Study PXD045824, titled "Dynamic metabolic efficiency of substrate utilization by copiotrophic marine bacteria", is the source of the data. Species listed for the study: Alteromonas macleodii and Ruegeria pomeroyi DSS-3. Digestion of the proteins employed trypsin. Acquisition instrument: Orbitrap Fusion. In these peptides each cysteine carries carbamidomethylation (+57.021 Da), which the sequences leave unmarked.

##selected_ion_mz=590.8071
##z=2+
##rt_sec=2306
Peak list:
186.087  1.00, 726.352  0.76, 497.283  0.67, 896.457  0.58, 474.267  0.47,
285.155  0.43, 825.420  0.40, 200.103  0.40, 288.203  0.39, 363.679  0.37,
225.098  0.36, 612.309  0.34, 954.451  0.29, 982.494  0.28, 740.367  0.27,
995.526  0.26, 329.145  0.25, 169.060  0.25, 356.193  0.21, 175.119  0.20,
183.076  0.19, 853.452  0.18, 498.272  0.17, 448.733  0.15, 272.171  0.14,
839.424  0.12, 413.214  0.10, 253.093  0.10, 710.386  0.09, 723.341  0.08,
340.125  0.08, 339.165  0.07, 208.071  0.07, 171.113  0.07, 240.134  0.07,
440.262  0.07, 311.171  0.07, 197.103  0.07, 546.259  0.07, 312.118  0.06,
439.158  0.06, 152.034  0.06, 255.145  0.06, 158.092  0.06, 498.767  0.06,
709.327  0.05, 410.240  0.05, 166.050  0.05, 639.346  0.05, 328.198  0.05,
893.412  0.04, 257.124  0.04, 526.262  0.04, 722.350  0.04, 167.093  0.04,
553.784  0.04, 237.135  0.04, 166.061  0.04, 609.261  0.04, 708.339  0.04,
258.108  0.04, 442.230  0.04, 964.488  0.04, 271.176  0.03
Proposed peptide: GQVAVHDGEIR (confidence 99%)
Molecular formula: C49H81N17O17 | Error: +0.0 ppm | Matched intensity: 55% | Cleavages seen: 7 of 10 | Protein's organism: Ruegeria pomeroyi | Observed mass: 1179.600 Da
Explained peaks:
158.09	a2
169.06	b2-NH3
171.11	int VA
175.12	y1
186.09	b2
237.14	int VH
253.09	int HD
271.18	y2-NH3
285.16	b3
288.20	y2
328.20	a4
339.17	b4-NH3
356.19	b4
363.68	y6++
413.21	y7++
439.16	int HDGE
448.73	y8++
474.27	y4
553.78	y10-NH3++
708.34	y6-H2O
709.33	y6-NH3
726.35	y6
825.42	y7
893.41	b9
896.46	y8
995.53	y9
Probably co-isolated: SHDEALTYSR, charge 2, m/z 589.77; its peaks: b2 225.10, b3 340.13, y4 526.26, y5 639.35, y6 710.39, y7 839.42, y8 954.45